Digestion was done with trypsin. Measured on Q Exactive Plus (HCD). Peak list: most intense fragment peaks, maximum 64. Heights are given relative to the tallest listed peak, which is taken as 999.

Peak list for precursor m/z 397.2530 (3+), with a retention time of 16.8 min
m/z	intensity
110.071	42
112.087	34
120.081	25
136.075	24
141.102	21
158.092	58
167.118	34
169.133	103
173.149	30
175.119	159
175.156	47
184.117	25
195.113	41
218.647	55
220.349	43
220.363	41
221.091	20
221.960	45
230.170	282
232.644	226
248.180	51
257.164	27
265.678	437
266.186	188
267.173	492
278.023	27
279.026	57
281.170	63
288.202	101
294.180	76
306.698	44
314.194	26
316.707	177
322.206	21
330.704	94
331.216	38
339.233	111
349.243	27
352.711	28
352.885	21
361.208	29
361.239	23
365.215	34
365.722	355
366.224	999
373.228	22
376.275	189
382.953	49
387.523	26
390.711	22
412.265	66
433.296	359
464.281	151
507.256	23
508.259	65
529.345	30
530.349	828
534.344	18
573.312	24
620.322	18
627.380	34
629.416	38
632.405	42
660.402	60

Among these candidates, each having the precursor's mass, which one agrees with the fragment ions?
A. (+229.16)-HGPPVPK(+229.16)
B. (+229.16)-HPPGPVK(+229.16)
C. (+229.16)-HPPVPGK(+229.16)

Option C: (+229.16)-HPPVPGK(+229.16). Matches (b and y ions) = 3 for A, 7 for B and 12 for C.

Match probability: 98%
Annotated peaks: y3 (530.349), y3^2+ (265.678), y2 (433.296), cleaved tag (230.170), b2^2+ (232.644), y1 (376.275), b2 (464.281), a1 (339.233), b4^2+ (330.704), internal-PPV (294.180), y6^2+ (412.265), b3^2+ (281.170), b4 (660.402), y4-NH3^2+ (306.698), H immonium (110.071), a4 (632.405), y4 (629.416), y3-NH3^2+ (257.164), b1^2+ (184.117)